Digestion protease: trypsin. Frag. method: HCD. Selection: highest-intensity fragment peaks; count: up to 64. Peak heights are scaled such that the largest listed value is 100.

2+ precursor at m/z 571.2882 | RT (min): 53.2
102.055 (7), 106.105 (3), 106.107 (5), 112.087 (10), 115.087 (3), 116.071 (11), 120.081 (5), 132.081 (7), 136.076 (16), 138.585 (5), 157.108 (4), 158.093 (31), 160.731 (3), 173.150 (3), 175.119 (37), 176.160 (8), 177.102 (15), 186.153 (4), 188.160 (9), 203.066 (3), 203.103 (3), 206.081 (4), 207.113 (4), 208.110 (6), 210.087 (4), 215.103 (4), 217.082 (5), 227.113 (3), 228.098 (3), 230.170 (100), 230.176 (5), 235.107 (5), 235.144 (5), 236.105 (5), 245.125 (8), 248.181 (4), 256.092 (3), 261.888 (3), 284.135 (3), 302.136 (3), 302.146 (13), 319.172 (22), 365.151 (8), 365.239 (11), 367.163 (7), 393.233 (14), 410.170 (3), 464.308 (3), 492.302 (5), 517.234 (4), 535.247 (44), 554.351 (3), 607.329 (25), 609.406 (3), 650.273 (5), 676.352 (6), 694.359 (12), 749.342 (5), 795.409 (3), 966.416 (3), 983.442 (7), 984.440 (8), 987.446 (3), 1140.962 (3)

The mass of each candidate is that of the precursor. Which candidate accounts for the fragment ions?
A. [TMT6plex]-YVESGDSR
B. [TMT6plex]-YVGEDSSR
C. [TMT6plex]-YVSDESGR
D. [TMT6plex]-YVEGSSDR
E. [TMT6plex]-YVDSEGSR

Answer E: [TMT6plex]-YVDSEGSR.

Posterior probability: 99%
Annotated peaks: 175.12 = y1, 319.17 = y3, 535.25 = y5, 650.27 = y6, 749.34 = y7, 393.23 = b1, 492.30 = b2, 607.33 = b3, 694.36 = b4, 157.11 = y1-H2O, 158.09 = y1-NH3, 245.13 = y2-NH3, 302.15 = y3-NH3, 517.23 = y5-H2O, 676.35 = b4-H2O, 365.24 = a1, 464.31 = a2, 203.07 = internal DS, 215.10 = internal VD, 217.08 = internal SE, 302.14 = internal VDS, 102.06 = E immonium, 112.09 = R-NH3 immonium, 136.08 = Y immonium, 230.17 = cleaved tag